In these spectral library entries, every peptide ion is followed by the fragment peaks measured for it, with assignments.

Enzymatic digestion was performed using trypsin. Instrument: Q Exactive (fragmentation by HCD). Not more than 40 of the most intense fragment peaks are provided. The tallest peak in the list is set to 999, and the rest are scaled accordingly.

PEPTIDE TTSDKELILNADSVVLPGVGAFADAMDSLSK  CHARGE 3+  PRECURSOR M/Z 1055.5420
<pre>
226.15:69
228.13:62 "int LN"
234.14:70 "y2"
254.15:78 "int PGV"
354.21:55
370.14:65
382.21:91 "int PGVGA"
414.20:79 "int LNAD"
434.26:114 "y4"
549.29:73 "y5"
558.30:62 "b10²⁺"
593.82:84 "b11²⁺"
651.33:63 "b12²⁺"
662.30:58 "b6"
685.84:202 "b13-H2O²⁺"
694.85:116 "b13²⁺"
715.34:89
733.35:364 "y15²⁺"
735.37:65 "b14-H2O²⁺"
751.36:132 "y7"
775.38:163 "b7"
790.40:67
866.39:125 "y8"
888.47:299 "b8"
937.43:135 "y9"
1001.55:198 "b9"
1032.44:106
1084.50:138 "y10"
1155.54:85 "y11"
1212.56:331 "y12"
1368.64:90 "y14"
1370.67:145 "b13-H2O"
1388.69:58 "b13"
1448.69:70
1465.70:999 "y15"
1487.77:63 "b14"
1578.78:93 "y16"
1586.83:77 "b15"
1678.85:59
1699.90:77 "b16"
</pre>
Conf.: confident, 99%

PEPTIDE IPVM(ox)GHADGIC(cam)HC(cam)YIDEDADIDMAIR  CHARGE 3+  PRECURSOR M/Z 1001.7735
<pre>
211.14:307 "b2"
296.11:128
298.10:198 "int C(cam)H"
310.21:126 "b3"
344.16:202 "int PVM(ox)"
490.28:892 "y4"
605.31:180 "y5"
652.80:153 "b12²⁺"
687.31:152
687.81:166
718.39:555 "y6"
718.82:160
732.81:206 "b13²⁺"
768.85:135
782.34:167
814.35:190 "b14²⁺"
833.42:187 "y7"
837.39:167 "b8"
894.41:147 "b9"
904.46:518 "y8"
919.40:168 "b16-H2O²⁺"
942.75:151
964.08:182 "y25³⁺"
964.41:440 "y25³⁺ iso1"
980.44:156 "parent-CH4SO³⁺"
1007.50:119 "b10"
1019.48:362 "y9"
1084.46:183
1103.54:168
1148.52:512 "y10"
1167.53:154 "b11"
1226.57:238
1263.55:999 "y11"
1274.04:135 "y22²⁺"
1274.54:250 "y22²⁺ iso1"
1316.06:180
1365.59:164
1376.64:646 "y12"
1539.70:556 "y13"
1699.73:309 "y14"
</pre>
Conf.: confident, 99%

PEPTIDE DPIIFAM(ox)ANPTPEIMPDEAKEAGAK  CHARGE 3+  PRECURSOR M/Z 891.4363
<pre>
185.09:157 "a2"
199.11:185 "int PT"
211.14:126 "int PI"
213.09:364 "b2"
219.08:174 "int AM(ox)"
227.10:381 "int PE"
228.13:106
294.18:111
298.18:97 "a3"
308.16:100 "b3-H2O"
326.17:999 "b3"
333.12:107 "int M(ox)AN"
340.19:315 "int PEI"
346.21:107 "y4"
366.15:112 "int FAM(ox)"
404.16:88 "int AM(ox)AN"
411.26:90 "a4"
439.25:338 "b4"
475.25:104 "y5"
486.23:137
508.26:208 "y10²⁺"
551.23:150
586.32:175 "b5"
603.35:98 "y6"
657.36:172 "b6"
674.38:104 "y7"
743.36:172 "y14²⁺"
743.87:208 "y14²⁺ iso1"
803.43:152 "y8"
804.39:102 "b7"
842.42:128 "y16²⁺"
869.40:107
875.43:126 "b8"
967.49:97
989.47:168 "b9"
1015.50:890 "y10"
1146.54:317 "y11"
1259.63:114 "y12"
1485.72:741 "y14"
1683.82:256 "y16"
</pre>
Conf.: confident, 99%

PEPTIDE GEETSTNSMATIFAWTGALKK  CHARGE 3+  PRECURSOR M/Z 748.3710
<pre>
159.08:778 "a2"
159.09:179 "Imm-W"
171.08:93
185.09:109
186.12:88
187.07:999 "b2"
187.14:108
202.08:88 "int NS"
213.09:194 "int ET-H2O"
216.10:83 "int TN"
231.10:107 "int ET"
245.13:98
260.14:161 "int WT-CO"
275.21:138 "y2"
285.12:94 "int STN-H2O"
288.13:107 "int WT"
303.13:109 "int STN"
316.11:186 "b3"
388.29:87 "y3"
417.16:86 "b4"
430.24:154
516.35:250 "y5"
543.32:156
617.40:323 "y6"
658.35:185
787.39:266
803.48:382 "y7"
816.47:166
874.51:424 "y8"
900.48:127
972.52:122
1014.52:245
1021.58:735 "y9"
1118.62:100
1134.67:249 "y10"
1235.71:339 "y11"
1306.75:347 "y12"
1437.79:97 "y13"
1438.79:113 "y13 iso1"
1524.83:81 "y14"
</pre>
Conf.: confident, 99%

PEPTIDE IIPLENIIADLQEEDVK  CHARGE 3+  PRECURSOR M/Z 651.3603
<pre>
136.08:96
147.11:184 "y1"
183.15:296 "int IP-CO"
199.18:999 "a2"
201.12:163
211.14:229 "int IP"
227.17:460 "b2"
228.13:76 "int NI"
244.09:96 "int EN"
246.18:250 "y2"
300.15:113 "int IAD"
340.19:286 "int PLE"
340.70:75
357.18:157 "int LEN"
361.21:90 "y3"
437.20:87
454.23:530 "int PLEN"
487.76:73
490.25:136 "y4"
522.29:75
539.32:247
550.29:131
567.31:654 "int PLENI"
619.29:234 "y5"
663.37:67 "b6-NH3"
680.40:251 "b6"
729.34:82 "y6-H2O"
730.33:92
747.35:158 "y6"
777.38:74
778.38:100
793.48:80 "b7"
860.43:173 "y7"
866.46:108
973.50:110
974.50:150
975.46:197 "y8"
1046.50:553 "y9"
1075.55:88
1159.58:221 "y10"
</pre>
Conf.: confident, 99%